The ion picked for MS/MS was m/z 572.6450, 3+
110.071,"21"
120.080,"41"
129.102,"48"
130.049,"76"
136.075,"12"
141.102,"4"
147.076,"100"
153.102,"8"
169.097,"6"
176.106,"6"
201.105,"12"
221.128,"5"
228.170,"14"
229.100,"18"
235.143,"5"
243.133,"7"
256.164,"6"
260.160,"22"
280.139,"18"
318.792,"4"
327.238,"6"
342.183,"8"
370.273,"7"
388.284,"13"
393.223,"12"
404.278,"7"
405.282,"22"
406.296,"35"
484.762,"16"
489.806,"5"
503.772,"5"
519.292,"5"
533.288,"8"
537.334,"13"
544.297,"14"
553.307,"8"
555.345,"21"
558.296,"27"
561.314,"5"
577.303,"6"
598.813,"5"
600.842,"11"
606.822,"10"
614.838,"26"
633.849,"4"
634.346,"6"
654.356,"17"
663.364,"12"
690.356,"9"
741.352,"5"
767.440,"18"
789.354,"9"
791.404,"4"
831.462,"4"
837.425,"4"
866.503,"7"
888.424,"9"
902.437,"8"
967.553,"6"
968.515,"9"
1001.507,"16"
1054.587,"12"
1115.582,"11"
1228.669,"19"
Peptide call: VKVLDFEHFLPMLQ
Match confidence: confident
Modified residues: none
Calculated monoisotopic mass: 1714.9116 Da
Precursor mass error: +0.9 ppm
Share of listed intensity explained: 54%
From protein: Myosin light polypeptide 6 (MYL6, P60660)
Residues whose order the peaks leave open: V1-K2, L4-D5, F6-E7
Interpreted peaks: 110.071 = Imm-H | 120.080 = Imm-F | 130.049 = y1-NH3 | 147.076 = y1 | 201.105 = internal PM-CO | 228.170 = b2 | 229.100 = internal PM | 243.133 = y2-NH3 | 260.160 = y2 | 327.238 = b3 | 342.183 = internal LPM | 484.762 = b8++ | 537.334 = b5-H2O | 555.345 = b5 | 558.296 = b9++ | 614.838 = b10++ | 654.356 = b11-H2O++ | 663.364 = b11++ | 831.462 = b7 | 968.515 = b8 | 1115.582 = b9 | 1228.669 = b10

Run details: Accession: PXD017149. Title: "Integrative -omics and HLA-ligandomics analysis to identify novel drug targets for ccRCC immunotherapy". Sample origin: Homo sapiens. HLA ligandomics of clear cell renal cell carcinoma tumors, paired non-tumor kidney tissue and benign tissues was used to find tumor-exclusive HLA-presented peptides. These were intersected with ccRCC-enriched pathway genes from transcriptomics to propose immunotherapy targets. The sample: material: tumor tissue; clinical group: clear cell renal cell carcinoma; extract: HLA class II peptides (Tü39 and L243 immunoprecipitation). Enzyme: none (no digestion step). Note that the data were acquired on LTQ Orbitrap with HCD fragmentation.